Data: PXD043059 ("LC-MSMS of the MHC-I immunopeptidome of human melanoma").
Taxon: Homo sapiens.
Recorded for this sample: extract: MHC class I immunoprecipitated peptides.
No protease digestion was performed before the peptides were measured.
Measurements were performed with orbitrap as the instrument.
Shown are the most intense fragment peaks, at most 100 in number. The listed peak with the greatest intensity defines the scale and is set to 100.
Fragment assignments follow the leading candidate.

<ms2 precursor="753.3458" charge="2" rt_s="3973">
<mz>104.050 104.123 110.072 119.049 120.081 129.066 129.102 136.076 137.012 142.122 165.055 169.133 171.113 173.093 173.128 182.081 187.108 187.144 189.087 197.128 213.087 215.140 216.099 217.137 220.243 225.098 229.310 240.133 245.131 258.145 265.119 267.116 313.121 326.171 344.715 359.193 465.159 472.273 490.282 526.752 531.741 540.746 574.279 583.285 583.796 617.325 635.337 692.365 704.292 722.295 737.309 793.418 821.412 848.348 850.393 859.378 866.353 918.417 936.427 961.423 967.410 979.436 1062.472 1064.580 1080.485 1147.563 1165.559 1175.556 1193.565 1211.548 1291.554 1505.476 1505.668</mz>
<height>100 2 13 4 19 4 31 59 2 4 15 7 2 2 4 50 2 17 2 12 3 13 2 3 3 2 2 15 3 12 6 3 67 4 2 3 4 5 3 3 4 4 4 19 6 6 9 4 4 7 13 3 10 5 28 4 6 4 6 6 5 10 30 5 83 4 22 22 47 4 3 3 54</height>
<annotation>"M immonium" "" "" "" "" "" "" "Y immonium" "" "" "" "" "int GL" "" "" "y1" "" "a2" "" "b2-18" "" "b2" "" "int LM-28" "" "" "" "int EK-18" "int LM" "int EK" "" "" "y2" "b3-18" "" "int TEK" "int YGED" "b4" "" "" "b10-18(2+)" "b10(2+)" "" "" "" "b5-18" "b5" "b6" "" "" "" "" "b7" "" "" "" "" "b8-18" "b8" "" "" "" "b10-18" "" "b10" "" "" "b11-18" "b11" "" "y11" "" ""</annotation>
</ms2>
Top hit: LTEKYGEDSGLMY
Match probability: 0.99
Modifications: none
Precursor error: +1.0 ppm
Intensity explained: 63%
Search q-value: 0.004
From protein: Histidine--tRNA ligase, mitochondrial (HARS2, P49590)
Protein's organism: Homo sapiens